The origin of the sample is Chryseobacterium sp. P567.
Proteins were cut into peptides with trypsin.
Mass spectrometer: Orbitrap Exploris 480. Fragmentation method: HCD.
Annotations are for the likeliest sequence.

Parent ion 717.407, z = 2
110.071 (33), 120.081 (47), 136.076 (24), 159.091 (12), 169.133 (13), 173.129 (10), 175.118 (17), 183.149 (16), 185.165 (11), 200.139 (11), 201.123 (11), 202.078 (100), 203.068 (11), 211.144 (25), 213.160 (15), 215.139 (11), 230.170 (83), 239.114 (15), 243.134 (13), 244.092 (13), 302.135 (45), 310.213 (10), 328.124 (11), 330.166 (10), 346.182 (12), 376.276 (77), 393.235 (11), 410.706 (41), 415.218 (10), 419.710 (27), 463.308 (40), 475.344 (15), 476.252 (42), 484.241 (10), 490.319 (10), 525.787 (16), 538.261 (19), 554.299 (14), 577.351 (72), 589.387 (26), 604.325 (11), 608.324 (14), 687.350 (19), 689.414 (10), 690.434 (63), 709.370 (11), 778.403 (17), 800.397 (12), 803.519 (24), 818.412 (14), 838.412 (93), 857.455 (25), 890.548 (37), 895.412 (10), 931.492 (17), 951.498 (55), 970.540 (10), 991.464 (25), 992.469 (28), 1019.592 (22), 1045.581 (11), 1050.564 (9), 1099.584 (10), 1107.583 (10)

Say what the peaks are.
m/z 203.07: b_2+
m/z 230.17: tag ion
m/z 302.14: b_3+
m/z 330.17: internal-LES
m/z 376.28: y_1+
m/z 415.22: b_4+
m/z 463.31: y_2+
m/z 577.35: y_3+
m/z 690.43: y_4+
m/z 803.52: y_5+
m/z 857.46: b_8+
m/z 890.55: y_6+
m/z 1019.59: y_7+

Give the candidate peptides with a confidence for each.
1. SDVLESLLNSK[+229.1629] | near certain

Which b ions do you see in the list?
b2, b3, b4 and b8.

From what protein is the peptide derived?
Uncharacterized protein (EG352_09730, A0A1Z3W3N2, Chryseobacterium indologenes), residues 55 to 65 (other genes whose proteins hold it: 1).

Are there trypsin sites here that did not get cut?
It has none.